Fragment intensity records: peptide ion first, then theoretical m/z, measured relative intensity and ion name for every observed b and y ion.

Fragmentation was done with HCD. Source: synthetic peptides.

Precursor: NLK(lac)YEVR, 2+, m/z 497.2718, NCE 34
879.493   0.06 = y6
766.409   1.00 = y5
566.293   0.81 = y4
440.250   0.03 = y6++
428.250   0.15 = b3
403.230   0.15 = y3
383.708   0.06 = y5++
274.187   0.34 = y2
228.134   0.07 = b2
175.119   0.17 = y1

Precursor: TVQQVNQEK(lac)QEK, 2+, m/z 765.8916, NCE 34
1330.660   0.17 = y10
1202.601   0.80 = y9
1074.543   0.65 = y8
975.474   1.00 = y7
861.431   0.25 = y6
733.373   0.29 = y5
715.368   0.07 = y11++
604.330   0.44 = y4
601.804   0.15 = y9++
457.241   0.14 = b4
404.214   0.13 = y3
329.182   0.41 = b3
276.155   0.16 = y2
201.123   0.29 = b2
147.113   0.35 = y1

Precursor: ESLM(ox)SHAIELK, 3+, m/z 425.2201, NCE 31
944.487   0.03 = y8
885.413   0.03 = b8
797.452   0.06 = y7
710.420   0.05 = y6
701.292   0.01 = b6
573.361   0.23 = y5
572.805   0.04 = y10++
564.274   0.02 = b10++
529.289   0.13 = y9++
477.201   0.01 = b4
472.747   0.73 = y8++
443.210   0.02 = b8++
399.229   0.24 = y7++
389.239   0.11 = y3
355.713   0.16 = y6++
260.197   0.54 = y2
217.082   0.03 = b2
147.113   1.00 = y1

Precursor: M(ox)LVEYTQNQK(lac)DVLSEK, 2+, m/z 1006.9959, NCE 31
1653.797   0.20 = y13
1524.754   0.13 = y12
1132.584   0.03 = y9
1018.542   0.12 = y8
995.450   0.20 = b8
890.483   0.10 = y7
881.407   0.09 = b7
869.422   0.02 = b14++
719.830   0.07 = b11++
690.367   0.32 = y6
681.349   0.12 = y11++
489.238   0.61 = b4
476.271   0.38 = y4
363.187   0.59 = y3
360.195   0.78 = b3
276.155   0.29 = y2
261.127   1.00 = b2
147.113   0.42 = y1

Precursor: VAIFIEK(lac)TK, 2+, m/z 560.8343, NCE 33
1021.593   0.22 = y8
950.556   0.35 = y7
837.472   1.00 = y6
690.403   0.65 = y5
577.319   0.39 = y4
448.277   0.26 = y3
431.265   0.04 = b4
419.239   0.03 = y6++
284.197   0.18 = b3
248.160   0.09 = y2
171.113   0.46 = b2
147.113   0.12 = y1

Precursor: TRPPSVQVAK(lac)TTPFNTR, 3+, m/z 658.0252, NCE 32
1338.738   0.02 = b12
1237.690   0.02 = b11
1206.648   0.04 = y10
1136.642   0.20 = b10
1107.579   0.25 = y9
1036.542   0.41 = y8
936.526   0.38 = b9
899.478   0.01 = b16++
865.489   0.27 = b8
857.960   0.01 = y15++
848.954   0.01 = b15++
836.426   0.80 = y7
766.421   0.53 = b7
735.378   0.56 = y6
638.362   0.16 = b6
634.331   1.00 = y5
619.349   0.12 = b11++
568.825   0.25 = b10++
554.293   0.07 = y9++
539.294   0.09 = b5
537.278   0.21 = y4
518.775   0.03 = y8++
468.767   0.14 = b9++
452.262   0.01 = b4
433.248   0.28 = b8++
390.210   0.07 = y3
383.714   0.43 = b7++
368.193   0.11 = y6++
319.685   0.09 = b6++
317.669   0.31 = y5++
258.156   0.28 = b2
178.108   0.02 = b3++
175.119   0.65 = y1

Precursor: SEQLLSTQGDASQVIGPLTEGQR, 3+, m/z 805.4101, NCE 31
1470.755   0.01 = y14
1355.728   0.04 = y13
1345.623   0.03 = b13
1284.691   0.02 = y12
1217.564   0.03 = b12
1197.659   0.04 = y11
1130.532   0.06 = b11
1069.600   0.22 = y10
1059.495   0.04 = b10
970.532   0.44 = y9
922.461   0.04 = y18++
887.447   0.08 = b8
857.448   1.00 = y8
800.426   0.44 = y7
735.881   0.01 = y14++
703.373   0.07 = y6
658.341   0.10 = b6
599.333   0.03 = y11++
590.289   0.39 = y5
571.309   0.32 = b5
535.304   0.02 = y10++
489.242   0.06 = y4
485.769   0.10 = y9++
458.225   0.40 = b4
429.227   0.11 = y8++
400.717   0.15 = y7++
360.199   0.26 = y3
345.140   0.37 = b3
303.178   0.05 = y2
217.082   0.10 = b2
175.119   0.41 = y1

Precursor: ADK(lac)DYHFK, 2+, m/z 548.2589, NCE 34
1024.473   0.32 = y7
949.405   0.04 = b7
909.446   0.60 = y6
802.337   0.14 = b6
709.330   1.00 = y5
665.278   0.05 = b5
594.303   0.56 = y4
512.740   0.38 = y7++
502.214   0.15 = b4
455.227   0.53 = y6++
431.240   0.53 = y3
401.672   0.02 = b6++
387.187   0.22 = b3
355.169   0.01 = y5++
294.181   0.74 = y2
187.071   0.25 = b2
147.113   0.38 = y1

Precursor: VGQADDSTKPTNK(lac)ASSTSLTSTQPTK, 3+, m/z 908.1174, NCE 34
1820.924   0.21 = y17
1414.681   0.04 = b13
1312.138   0.06 = y25++
1308.664   0.45 = y13
1237.627   0.88 = y12
1219.598   0.32 = y23++
1214.565   0.15 = b12
1184.080   0.18 = y22++
1150.595   0.42 = y11
1126.566   0.15 = y21++
1069.053   0.09 = y20++
1063.563   0.31 = y10
1025.537   0.06 = y19++
975.013   0.08 = y18++
910.965   0.07 = y17++
902.421   0.09 = b9
875.483   0.32 = y8
786.879   0.04 = b15++
774.326   0.06 = b8
762.399   0.67 = y7
707.844   0.06 = b13++
661.352   0.51 = y6
586.247   0.08 = b6
574.320   0.15 = y5
473.272   0.10 = y4
471.220   0.13 = b5
356.193   0.14 = b4
345.213   1.00 = y3
285.156   0.57 = b3
248.160   0.12 = y2
157.097   0.16 = b2
147.113   0.12 = y1

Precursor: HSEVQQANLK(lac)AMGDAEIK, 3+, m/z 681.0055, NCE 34
1261.646   0.09 = y11
1147.603   0.14 = y10
1034.519   0.43 = y9
1007.490   0.55 = b9
894.406   0.44 = b8
834.403   1.00 = y8
780.363   0.26 = b7
763.365   0.45 = y7
709.326   0.32 = b6
632.325   0.36 = y6
581.268   0.35 = b5
575.304   0.06 = y5
517.763   0.03 = y9++
504.249   0.11 = b9++
460.277   0.21 = y4
453.209   0.30 = b4
447.707   0.04 = b8++
390.685   0.13 = b7++
389.239   0.05 = y3
355.167   0.13 = b6++
354.141   0.12 = b3
291.138   0.13 = b5++
288.155   0.07 = y5++
260.197   0.23 = y2
225.098   0.12 = b2
147.113   0.24 = y1

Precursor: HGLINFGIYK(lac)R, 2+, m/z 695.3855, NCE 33
1252.705   0.93 = y10
1195.683   0.48 = y9
1082.599   0.59 = y8
1015.536   0.03 = b9
969.515   0.79 = y7
855.472   0.32 = y6
852.473   0.05 = b8
739.389   0.04 = b7
708.404   0.37 = y5
682.367   0.06 = b6
651.382   0.04 = y4
538.298   0.14 = y3
535.299   0.09 = b5
421.256   0.26 = b4
375.235   0.05 = y2
308.172   0.65 = b3
195.088   1.00 = b2
175.119   0.35 = y1

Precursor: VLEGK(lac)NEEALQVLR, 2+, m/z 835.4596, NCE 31
1457.759   0.45 = y12
1382.716   0.10 = b12
1328.717   0.50 = y11
1283.648   0.09 = b11
1271.695   0.06 = y10
1071.579   0.78 = y9
828.494   0.67 = y7
699.451   0.65 = y6
642.328   0.05 = b11++
628.414   0.29 = y5
515.330   0.41 = y4
387.271   0.36 = y3
342.202   0.28 = b3
288.203   0.54 = y2
213.160   0.75 = b2
175.119   1.00 = y1

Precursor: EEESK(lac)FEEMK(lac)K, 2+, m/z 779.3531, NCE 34
883.423   0.68 = y6
736.355   0.31 = y5
607.312   0.25 = y4
478.269   0.26 = y3
347.229   0.88 = y2
259.092   0.38 = b2
147.113   1.00 = y1

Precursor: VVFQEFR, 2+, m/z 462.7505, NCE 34
825.425   0.18 = y6
726.357   1.00 = y5
579.289   0.27 = y4
451.230   0.16 = y3
363.682   0.01 = y5++
322.187   0.23 = y2
290.148   0.01 = y4++
199.144   0.16 = b2
175.119   0.14 = y1